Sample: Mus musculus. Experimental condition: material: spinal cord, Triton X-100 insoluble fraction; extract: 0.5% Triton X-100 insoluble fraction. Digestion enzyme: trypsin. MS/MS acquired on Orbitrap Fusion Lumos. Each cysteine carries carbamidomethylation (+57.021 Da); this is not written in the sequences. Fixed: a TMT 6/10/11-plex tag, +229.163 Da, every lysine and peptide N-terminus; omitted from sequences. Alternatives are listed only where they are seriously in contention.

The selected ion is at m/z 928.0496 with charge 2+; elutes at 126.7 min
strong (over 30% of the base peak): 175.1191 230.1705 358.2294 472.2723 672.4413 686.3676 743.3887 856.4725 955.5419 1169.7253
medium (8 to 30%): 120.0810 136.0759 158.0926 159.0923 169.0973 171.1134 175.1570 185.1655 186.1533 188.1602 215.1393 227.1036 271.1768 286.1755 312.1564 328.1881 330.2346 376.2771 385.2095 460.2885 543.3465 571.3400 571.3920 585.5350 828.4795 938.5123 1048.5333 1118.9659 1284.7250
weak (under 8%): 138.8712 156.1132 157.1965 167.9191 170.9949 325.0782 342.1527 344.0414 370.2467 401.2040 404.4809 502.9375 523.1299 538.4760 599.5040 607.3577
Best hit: QNVDGLVLDTLAVIR (secure, 99%)
Calculated mass: 1854.0778 Da
Precursor mass error: +3.7 ppm
Explained intensity: 69%
Backbone bonds with an ion: 10 of 14
Protein: RING finger and SPRY domain-containing protein 1 (Rspry1, Q8BVR6)
Residues: 98-112
Measured neutral mass: 1854.085 Da
Matched peaks:
* 175.1191 = y1
* 571.3920 = y5
* 672.4413 = y6
* 1169.7253 = y11
* 358.2294 = b1
* 472.2723 = b2
* 571.3400 = b3
* 686.3676 = b4
* 743.3887 = b5
* 856.4725 = b6
* 955.5419 = b7
* 158.0926 = y1-NH3
* 271.1768 = y2-NH3
* 370.2467 = y3-NH3
* 938.5123 = b7-NH3
* 330.2346 = a1
* 543.3465 = a3
* 828.4795 = a6
* 171.1134 = internal-GL
* 215.1393 = internal-TL
* 286.1755 = internal-TLA
* 328.1881 = internal-VLD
* 385.2095 = internal-VDGL
* 401.2040 = internal-DTLA
* 230.1705 = cleaved tag